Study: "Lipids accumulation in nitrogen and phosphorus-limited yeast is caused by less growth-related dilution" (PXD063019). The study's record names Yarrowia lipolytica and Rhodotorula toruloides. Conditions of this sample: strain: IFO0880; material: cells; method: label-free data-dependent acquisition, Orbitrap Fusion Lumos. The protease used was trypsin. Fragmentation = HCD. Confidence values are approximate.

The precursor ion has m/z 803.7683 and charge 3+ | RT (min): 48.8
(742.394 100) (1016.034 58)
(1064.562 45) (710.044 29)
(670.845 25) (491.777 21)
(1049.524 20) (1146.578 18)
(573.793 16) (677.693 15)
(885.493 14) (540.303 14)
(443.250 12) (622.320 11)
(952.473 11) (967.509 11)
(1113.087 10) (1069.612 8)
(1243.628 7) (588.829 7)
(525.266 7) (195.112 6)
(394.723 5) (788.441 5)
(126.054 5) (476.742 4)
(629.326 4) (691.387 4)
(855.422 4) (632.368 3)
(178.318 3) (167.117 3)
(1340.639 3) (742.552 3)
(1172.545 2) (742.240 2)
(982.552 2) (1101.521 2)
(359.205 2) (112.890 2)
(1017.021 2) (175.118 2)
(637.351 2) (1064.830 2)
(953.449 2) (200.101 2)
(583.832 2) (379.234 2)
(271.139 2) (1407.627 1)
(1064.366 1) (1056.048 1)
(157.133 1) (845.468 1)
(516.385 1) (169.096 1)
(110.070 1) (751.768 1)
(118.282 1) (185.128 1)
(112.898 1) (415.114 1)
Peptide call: IAPPPPTRAPAPPPPPPEPEVER
Confidence in the match: 99%
Mods: none | Calculated monoisotopic mass: 2408.2852 Da | Mass error: -0.9 ppm | Bond coverage: 12 of 22 | Measured neutral mass: 2408.283 Da
Ion assignments:
175.118	y(1)
629.326	y(5)
855.422	y(7)
952.473	y(8)
476.742	y(8)++
1049.524	y(9)
525.266	y(9)++
1146.578	y(10)
573.793	y(10)++
1243.628	y(11)
622.320	y(11)++
670.845	y(12)++
967.509	y(18)++
1016.034	y(19)++
1064.562	y(20)++
710.044	y(20)+++
1113.087	y(21)++
742.394	y(21)+++
185.128	b(2)
379.234	b(4)
1069.612	b(11)
583.832	b(12)++
632.368	b(13)++
1056.048	y(20)-NH3++
167.117	b(2)-H2O
157.133	a(2)
169.096	int(AP)
195.112	int(PP)